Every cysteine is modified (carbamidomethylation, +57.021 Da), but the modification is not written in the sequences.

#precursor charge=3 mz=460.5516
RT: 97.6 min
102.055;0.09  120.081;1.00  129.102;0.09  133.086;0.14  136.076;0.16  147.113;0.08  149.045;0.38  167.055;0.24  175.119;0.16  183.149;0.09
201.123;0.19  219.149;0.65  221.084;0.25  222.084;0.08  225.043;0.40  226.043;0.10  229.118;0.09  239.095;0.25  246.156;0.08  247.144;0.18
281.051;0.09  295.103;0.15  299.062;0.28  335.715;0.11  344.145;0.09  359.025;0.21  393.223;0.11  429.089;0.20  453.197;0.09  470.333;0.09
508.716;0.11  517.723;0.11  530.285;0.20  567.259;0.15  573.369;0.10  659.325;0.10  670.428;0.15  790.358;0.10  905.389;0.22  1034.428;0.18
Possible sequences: no peptide assigned

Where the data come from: enzyme=trypsin. The instrument was Q Exactive HF, and the fragmentation method was HCD.